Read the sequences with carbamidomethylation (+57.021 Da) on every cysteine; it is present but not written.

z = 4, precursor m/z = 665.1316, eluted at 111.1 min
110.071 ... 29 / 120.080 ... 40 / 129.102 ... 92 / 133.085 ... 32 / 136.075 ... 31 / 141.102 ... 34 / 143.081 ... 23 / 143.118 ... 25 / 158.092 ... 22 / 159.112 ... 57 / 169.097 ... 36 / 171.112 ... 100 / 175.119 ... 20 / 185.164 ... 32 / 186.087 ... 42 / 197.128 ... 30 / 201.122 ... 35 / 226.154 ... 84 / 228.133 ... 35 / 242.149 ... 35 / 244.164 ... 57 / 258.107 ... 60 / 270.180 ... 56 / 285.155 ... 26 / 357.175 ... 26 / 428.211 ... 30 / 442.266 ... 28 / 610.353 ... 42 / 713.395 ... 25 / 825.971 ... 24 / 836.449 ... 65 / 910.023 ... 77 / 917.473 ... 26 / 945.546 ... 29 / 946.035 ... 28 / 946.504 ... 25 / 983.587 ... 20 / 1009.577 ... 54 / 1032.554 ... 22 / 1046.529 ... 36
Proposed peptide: IGVAADIGAAPAPKPAPKPVPEPAPTPK
Estimated confidence: 0.90
Modifications: none | Precursor mass error: +0.8 ppm | Share of listed intensity explained: 59% | Cleavages seen: 12 of 27 | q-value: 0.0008
Matched peaks: 129.10 is y1-H2O | 143.12 is a2 | 171.11 is b2 | 226.15 is y2-H2O | 228.13 is int GVA | 242.15 is int VAA | 244.16 is y2 | 258.11 is int AAD | 270.18 is b3 | 357.18 is int VAAD | 442.27 is y4 | 610.35 is y6 | 713.40 is y14²⁺ | 825.97 is y16²⁺ | 836.45 is y8 | 910.02 is y18²⁺ | 945.55 is y19²⁺ | 1009.58 is y21²⁺ | 1032.55 is y10

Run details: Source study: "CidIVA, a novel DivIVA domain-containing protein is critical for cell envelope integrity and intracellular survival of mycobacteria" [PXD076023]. Sample conditions: organism: Mycobacterium smegmatis; material: cell lysate immunoprecipitate; treatment: anti-FLAG pull-down; time: 12 h growth. The peptides come from proteins digested with trypsin. Precursors were fragmented using HCD; instrument: orbitrap.